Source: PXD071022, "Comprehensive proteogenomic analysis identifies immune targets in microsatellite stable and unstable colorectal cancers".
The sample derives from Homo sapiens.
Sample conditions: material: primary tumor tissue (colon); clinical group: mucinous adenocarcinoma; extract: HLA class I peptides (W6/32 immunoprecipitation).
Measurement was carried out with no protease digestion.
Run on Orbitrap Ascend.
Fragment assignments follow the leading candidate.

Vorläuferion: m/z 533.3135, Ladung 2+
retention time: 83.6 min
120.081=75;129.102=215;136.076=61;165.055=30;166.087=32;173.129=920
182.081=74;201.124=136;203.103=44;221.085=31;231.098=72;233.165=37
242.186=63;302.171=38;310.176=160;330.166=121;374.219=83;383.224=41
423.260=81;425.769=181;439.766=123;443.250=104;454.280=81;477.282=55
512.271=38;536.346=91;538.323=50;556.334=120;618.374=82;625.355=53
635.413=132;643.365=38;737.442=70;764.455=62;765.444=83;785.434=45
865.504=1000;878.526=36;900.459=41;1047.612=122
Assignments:
136.076,imm(Y)
173.129,a2
182.081,y1
201.124,b2
203.103,internal-TE-CO
231.098,internal-TE
242.186,internal-LK
302.171,b3
310.176,y2
330.166,internal-VTE
374.219,y6-NH3^2
423.260,y3
443.250,internal-TEVL
512.271,b5-H2O
536.346,y4
625.355,b6-H2O
635.413,y5
643.365,b6
764.455,y6
865.504,y7
Best hit: TVTEVLLKY
ID confidence: 99%
Close rivals: none close
Chemical formula: C50H84N10O15
Calculated monoisotopic mass: 1064.6118 Da
Bonds covered: 7 of 8
Observed mass: 1064.612 Da